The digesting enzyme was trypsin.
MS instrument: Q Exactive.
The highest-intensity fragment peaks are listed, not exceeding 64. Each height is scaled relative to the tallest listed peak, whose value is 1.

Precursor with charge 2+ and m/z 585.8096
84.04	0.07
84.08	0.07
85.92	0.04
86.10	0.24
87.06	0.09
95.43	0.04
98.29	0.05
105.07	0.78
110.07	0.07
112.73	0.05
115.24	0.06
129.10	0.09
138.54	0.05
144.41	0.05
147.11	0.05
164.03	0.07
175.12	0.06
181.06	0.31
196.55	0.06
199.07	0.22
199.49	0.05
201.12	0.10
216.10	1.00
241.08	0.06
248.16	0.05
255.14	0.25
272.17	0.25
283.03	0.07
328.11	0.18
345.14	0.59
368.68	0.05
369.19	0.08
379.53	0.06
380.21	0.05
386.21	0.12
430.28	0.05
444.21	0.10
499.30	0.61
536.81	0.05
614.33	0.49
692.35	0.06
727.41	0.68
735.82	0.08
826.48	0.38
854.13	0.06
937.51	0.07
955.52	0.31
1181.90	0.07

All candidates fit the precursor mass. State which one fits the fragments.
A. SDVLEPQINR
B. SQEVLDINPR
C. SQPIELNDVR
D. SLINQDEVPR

The answer is B.

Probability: 0.99
Peaks accounted for: {"84.04": "immonium E-H2O", "86.10": "immonium L/I", "87.06": "immonium N", "175.12": "y1", "199.07": "b2-NH3", "216.10": "b2", "255.14": "y2-NH3", "272.17": "y2", "328.11": "b3-NH3", "345.14": "b3", "369.19": "y3-NH3", "386.21": "y3", "444.21": "b4", "499.30": "y4", "614.33": "y5", "727.41": "y6", "826.48": "y7", "937.51": "y8-H2O", "955.52": "y8"}